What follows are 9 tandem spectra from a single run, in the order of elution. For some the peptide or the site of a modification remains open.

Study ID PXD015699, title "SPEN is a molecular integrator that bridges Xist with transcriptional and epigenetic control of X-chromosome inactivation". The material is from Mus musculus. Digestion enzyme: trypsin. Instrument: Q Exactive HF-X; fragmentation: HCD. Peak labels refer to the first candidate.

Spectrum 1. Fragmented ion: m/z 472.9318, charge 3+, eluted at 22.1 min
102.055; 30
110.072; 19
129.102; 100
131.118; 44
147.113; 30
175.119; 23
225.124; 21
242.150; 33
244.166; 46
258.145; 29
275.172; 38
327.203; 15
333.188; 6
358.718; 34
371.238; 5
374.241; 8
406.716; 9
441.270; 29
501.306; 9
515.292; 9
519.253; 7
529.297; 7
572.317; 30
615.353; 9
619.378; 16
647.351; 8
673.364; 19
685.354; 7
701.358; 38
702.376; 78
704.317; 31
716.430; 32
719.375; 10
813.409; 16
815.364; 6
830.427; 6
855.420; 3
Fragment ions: 147.113 [y1], 619.378 [y6], 716.430 [y7], 358.718 [y7^2+], 371.238 [b3], 515.292 [b5], 572.317 [b6], 701.358 [b7], 129.102 [y1-H2O], 673.364 [a7], 258.145 [internal-IGS], 102.055 [imm(E)]
Peptide: RTIGSGEPGVSTKK
Confidence: near certain, 99%
PTMs: none
Calculated mass: 1415.7732 Da
Neutral mass: 1415.774 Da
Residues the ladder does not order: R1-I3, G4-S5, G9-K13

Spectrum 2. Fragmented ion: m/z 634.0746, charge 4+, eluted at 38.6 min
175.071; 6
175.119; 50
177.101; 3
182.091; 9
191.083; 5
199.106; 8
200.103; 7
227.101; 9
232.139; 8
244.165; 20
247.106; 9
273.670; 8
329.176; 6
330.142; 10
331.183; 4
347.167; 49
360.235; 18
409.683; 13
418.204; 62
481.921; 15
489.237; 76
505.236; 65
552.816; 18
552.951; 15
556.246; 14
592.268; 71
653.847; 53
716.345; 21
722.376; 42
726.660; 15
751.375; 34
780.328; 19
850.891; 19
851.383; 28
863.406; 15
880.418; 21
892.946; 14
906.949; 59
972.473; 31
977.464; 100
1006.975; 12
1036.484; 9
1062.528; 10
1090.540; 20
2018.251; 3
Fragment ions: 175.119 [y1], 552.816 [y9^2+], 653.847 [y11^2+], 722.376 [y12^2+], 481.921 [y12^3+], 716.345 [b7], 863.406 [b8], 977.464 [b9], 489.237 [b9^2+], 1090.540 [b10]
Peptide: RGPQGYGFNLHSDKSRPGQYIR
Confidence: very likely, 90%
PTMs: none
Calculated mass: 2532.2734 Da
Neutral mass: 2532.269 Da
Residues the ladder does not order: R1-G7, S12-D13, K14-I21

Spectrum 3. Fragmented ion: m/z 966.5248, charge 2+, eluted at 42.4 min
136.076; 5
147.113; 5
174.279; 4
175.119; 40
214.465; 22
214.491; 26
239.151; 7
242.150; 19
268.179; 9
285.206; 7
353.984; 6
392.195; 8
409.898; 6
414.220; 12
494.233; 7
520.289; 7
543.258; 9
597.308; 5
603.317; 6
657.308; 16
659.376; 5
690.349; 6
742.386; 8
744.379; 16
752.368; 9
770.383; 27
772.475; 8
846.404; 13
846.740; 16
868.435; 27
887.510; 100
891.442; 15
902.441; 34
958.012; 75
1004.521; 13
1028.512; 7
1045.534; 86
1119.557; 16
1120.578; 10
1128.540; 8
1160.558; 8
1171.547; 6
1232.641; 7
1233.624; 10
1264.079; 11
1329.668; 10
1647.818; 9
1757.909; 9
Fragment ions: 175.119 [y1], 603.317 [y6], 1045.534 [y10], 1160.558 [y11], 1647.818 [y15], 285.206 [b2], 772.475 [b6], 887.510 [b7], 1757.909 [b16], 1028.512 [y10-NH3], 268.179 [b2-NH3], 958.012 [p-NH3^2+]
Peptide: KRNFILDQTNVSAAAQR
Confidence: very likely, 90%
PTMs: none
Calculated mass: 1931.0337 Da
Neutral mass: 1931.035 Da
Residues the ladder does not order: K1-R2, N3-L6, Q8-V11, S12-Q16

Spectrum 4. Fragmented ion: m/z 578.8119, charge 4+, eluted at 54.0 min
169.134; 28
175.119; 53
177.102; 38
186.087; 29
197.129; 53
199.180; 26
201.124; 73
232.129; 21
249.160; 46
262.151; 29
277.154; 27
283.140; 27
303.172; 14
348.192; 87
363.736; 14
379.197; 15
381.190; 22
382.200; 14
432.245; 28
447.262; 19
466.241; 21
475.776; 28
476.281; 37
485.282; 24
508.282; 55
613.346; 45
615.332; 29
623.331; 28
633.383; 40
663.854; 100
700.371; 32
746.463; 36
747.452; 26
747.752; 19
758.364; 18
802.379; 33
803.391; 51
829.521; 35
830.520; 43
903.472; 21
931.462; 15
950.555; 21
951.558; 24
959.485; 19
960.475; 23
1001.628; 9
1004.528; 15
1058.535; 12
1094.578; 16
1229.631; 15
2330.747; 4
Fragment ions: 175.119 [y1], 903.472 [y8], 1004.528 [y9], 1229.631 [y11], 615.332 [y11^2+], 663.854 [y12^2+], 277.154 [b2], 249.160 [a2]
Peptide: YIISQVPANPPQTAASLKEER
Confidence: very likely, 90%
PTMs: none
Calculated mass: 2311.2172 Da
Neutral mass: 2311.218 Da
Residues the ladder does not order: Y1-I2, I3-N9, P11-Q12, A14-E20

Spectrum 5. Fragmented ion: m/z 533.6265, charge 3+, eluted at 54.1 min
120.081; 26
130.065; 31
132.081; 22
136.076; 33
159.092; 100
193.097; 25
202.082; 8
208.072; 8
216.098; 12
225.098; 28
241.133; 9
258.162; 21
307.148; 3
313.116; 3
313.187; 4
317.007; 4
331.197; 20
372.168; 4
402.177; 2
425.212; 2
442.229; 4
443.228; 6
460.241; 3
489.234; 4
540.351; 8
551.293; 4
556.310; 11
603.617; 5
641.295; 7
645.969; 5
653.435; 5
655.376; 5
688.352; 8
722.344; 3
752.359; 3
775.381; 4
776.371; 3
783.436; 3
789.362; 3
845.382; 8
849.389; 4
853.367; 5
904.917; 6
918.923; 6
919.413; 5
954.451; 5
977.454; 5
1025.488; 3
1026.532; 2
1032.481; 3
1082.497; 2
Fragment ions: 331.197 [y3], 460.241 [y4], 688.352 [y6], 540.351 [b5], 653.435 [b6], 313.187 [y3-H2O], 442.229 [y4-H2O]
Peptide: KLQLGIEEDLEPSK
Confidence: very likely, 90%
PTMs: none
Calculated mass: 1597.8563 Da
Neutral mass: 1597.858 Da
Residues the ladder does not order: K1-G5, D9-L10, P12-K14

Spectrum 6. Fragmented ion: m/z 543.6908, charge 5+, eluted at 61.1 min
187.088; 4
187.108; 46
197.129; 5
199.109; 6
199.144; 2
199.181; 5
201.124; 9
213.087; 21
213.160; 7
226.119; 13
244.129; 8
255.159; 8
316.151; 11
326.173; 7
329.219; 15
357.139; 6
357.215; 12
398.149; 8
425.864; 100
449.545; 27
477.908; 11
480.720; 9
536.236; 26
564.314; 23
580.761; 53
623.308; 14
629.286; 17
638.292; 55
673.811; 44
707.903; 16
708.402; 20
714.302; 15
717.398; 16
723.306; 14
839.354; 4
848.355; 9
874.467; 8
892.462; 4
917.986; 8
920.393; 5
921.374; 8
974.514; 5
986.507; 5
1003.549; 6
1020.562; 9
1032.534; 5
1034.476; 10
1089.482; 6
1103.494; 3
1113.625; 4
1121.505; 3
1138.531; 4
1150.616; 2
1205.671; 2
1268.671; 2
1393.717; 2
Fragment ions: 1020.562 [y9], 1205.671 [y11], 717.398 [y13^2+], 874.467 [y15^2+], 917.986 [y16^2+], 974.514 [y17^2+], 187.108 [b2], 244.129 [b3], 357.215 [b4], 708.402 [y13-H2O^2+], 226.119 [b3-H2O], 329.219 [a4]
Peptide: VSGLPTPDLSWQLDGKPIRPDSAHK
Confidence: very likely, 90%
PTMs: none
Calculated mass: 2713.4188 Da
Neutral mass: 2713.418 Da
Residues the ladder does not order: V1-S2, P5-D8, W11-Q12, L13-D14, G15-K16, P17-K25

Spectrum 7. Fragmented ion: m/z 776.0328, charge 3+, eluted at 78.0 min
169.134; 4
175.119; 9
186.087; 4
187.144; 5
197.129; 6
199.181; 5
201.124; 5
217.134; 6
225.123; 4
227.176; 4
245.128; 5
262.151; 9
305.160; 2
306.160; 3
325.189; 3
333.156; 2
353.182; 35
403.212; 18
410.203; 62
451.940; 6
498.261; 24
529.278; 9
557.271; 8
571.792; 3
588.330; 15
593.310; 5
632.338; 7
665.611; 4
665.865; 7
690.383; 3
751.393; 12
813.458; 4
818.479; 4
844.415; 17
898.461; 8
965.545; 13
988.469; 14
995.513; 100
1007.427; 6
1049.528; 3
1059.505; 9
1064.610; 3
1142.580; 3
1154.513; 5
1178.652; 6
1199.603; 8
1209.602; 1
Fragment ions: 175.119 [y1], 262.151 [y2], 632.338 [y6], 844.415 [y8], 988.469 [y10], 1059.505 [y11], 227.176 [b2], 1007.427 [b9], 1154.513 [b10], 245.128 [y2-NH3], 199.181 [a2]
Peptide: ILEYNSDGDFLAGSPDAALDSR
Confidence: very likely, 90%
PTMs: none
Calculated mass: 2325.0761 Da
Neutral mass: 2325.077 Da
Residues the ladder does not order: E3-D9, G13-S14, P15-D16, A17-D20

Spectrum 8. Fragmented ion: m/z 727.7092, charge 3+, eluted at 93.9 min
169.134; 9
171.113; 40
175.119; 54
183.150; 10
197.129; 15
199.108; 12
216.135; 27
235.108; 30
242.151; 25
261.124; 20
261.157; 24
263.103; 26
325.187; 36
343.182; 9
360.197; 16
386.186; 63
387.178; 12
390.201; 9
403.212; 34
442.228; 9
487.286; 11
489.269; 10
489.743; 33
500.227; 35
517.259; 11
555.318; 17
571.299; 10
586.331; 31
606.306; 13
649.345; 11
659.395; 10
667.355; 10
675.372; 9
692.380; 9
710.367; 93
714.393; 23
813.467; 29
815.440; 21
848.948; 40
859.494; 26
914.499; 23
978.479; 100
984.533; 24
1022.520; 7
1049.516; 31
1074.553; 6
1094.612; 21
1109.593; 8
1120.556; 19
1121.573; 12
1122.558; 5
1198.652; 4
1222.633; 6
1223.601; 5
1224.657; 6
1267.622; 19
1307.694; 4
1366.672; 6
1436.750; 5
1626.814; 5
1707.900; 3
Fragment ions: 978.479 [y8], 489.743 [y8^2+], 1049.516 [y9], 1120.556 [y10], 1267.622 [y11], 1626.814 [y14], 171.113 [b2], 242.151 [b3], 442.228 [b5], 555.318 [b6], 815.440 [b8], 914.499 [b9]
Peptide: AVAAELPYVFAAPESFEELK
Confidence: very likely, 90%
PTMs: none
Calculated mass: 2180.1041 Da
Neutral mass: 2180.106 Da
Residues the ladder does not order: A1-V2, A4-E5, P7-Y8, P13-K20
Probably mixed in: SKASLPDFLDHIIASVVENK [z=3] - 216.135 [b2], 261.157 [y2], 390.201 [y3], 487.286 [b5], 489.269 [y4], 675.372 [y6], 859.494 [y8], 1074.553 [b10], 1224.657 [y11]

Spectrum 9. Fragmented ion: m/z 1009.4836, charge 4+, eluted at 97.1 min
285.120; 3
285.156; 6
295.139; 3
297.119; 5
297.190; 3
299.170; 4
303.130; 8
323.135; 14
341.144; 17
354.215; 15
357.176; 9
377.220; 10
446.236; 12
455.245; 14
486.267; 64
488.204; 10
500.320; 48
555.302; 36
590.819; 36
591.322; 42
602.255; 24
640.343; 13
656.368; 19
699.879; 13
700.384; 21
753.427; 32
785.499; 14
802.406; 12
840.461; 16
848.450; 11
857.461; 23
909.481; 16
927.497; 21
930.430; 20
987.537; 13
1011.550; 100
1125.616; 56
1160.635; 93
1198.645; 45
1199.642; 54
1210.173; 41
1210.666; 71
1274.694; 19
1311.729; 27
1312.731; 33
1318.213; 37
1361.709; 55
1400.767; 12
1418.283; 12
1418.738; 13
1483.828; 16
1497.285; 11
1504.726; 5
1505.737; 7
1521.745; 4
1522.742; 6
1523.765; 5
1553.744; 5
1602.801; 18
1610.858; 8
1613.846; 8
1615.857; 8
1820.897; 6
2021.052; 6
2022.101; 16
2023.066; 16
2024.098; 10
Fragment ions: 1505.737 [y14], 1602.801 [y15], 1504.726 [y29^2+], 341.144 [b3], 488.204 [b4], 602.255 [b6], 930.430 [b9], 323.135 [b3-H2O]
Peptide: (pyro)-QTQFGGLNTPYPGGLNTPYPGGMTPGLMTPGTGELDMRK
Confidence: toss-up, 60%
Neutral mass: 4033.905 Da
Probably mixed in: RLTDPGLSSLSALSSQVANLPNTVQHMLLSDALTPQKK [z=4] - 486.267 [b4], 500.320 [y4], 640.343 [b6], 753.427 [b7], 987.537 [y9], 1198.645 [b12], 1311.729 [b13], 1613.846 [b16]